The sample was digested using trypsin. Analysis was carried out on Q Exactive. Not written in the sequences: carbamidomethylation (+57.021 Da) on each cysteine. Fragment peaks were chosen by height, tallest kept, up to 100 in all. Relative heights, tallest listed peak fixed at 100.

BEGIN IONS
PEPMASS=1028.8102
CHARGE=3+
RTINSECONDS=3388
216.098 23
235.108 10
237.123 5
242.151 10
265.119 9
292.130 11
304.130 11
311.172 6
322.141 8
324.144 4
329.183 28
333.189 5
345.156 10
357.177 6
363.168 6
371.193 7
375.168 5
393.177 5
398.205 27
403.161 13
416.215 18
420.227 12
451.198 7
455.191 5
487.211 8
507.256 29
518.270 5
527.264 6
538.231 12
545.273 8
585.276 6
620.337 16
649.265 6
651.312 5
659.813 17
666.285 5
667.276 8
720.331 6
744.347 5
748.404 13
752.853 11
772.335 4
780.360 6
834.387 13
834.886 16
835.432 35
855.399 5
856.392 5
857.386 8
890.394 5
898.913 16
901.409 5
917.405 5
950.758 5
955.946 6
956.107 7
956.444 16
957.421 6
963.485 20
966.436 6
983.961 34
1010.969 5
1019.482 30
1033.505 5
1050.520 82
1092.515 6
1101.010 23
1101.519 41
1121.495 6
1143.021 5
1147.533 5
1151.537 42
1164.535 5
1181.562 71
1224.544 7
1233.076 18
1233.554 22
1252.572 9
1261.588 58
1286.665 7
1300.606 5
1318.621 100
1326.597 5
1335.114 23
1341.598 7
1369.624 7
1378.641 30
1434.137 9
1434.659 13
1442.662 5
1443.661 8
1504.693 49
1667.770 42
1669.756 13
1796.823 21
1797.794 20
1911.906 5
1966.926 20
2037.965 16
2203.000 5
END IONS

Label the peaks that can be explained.
333.189 y3 +SAR; 420.227 y4 +S; 507.256 y5 +S; 620.337 y6 +L; 748.404 y7 +Q; 835.432 y8 +S; 963.485 y9 +Q; 1050.520 y10 +S; 1181.562 y11 +M; 1318.621 y12 +H; 659.813 y12++; 1504.693 y13 +W; 752.853 y13++; 1667.770 y14 +Y; 834.387 y14++; 1796.823 y15 +E; 898.913 y15++; 1966.926 y17 +GL; 983.961 y17++; 2037.965 y18 +A; 1019.482 y18++; 1101.010 y19++ +Y; 1151.537 y20++ +T; 1233.076 y21++ +Y; 1261.588 y22++ +G; 1335.114 y23++ +F; 1378.641 y24++ +S; 1442.662 y25++ +Q; 329.183 b3 +SIQ; 416.215 b4 +S; 1033.505 y10-NH3; 1164.535 y11-NH3; 1300.606 y12-H2O; 744.347 y13-NH3++; 890.394 y15-NH3++; 1010.969 y18-NH3++; 1092.515 y19-NH3++; 1143.021 y20-NH3++; 1252.572 y22-H2O++; 1326.597 y23-NH3++; 1369.624 y24-H2O++; 1434.137 y25-NH3++; 311.172 b3-H2O; 398.205 b4-H2O; 545.273 b5-H2O; 1224.544 b21-NH3++; 216.098 internal-QS; 235.108 internal-SF; 237.123 internal-YT-CO; 242.151 internal-IQ; 265.119 internal-YT; 292.130 internal-SFG; 304.130 internal-GYT-H2O; 322.141 internal-GYT; 324.144 internal-WH; 345.156 internal-QSF-H2O; 363.168 internal-QSF; 371.193 internal-AGLE; 393.177 internal-TYAG; 455.191 internal-WHM; 487.211 internal-YWH; 834.886 y14++ isotope; 1101.519 y19++ isotope

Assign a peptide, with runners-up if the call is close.
SIQSFGYTYAGLEYWHMSQSQLSSSAR
Reliability: 99%
Could also be: none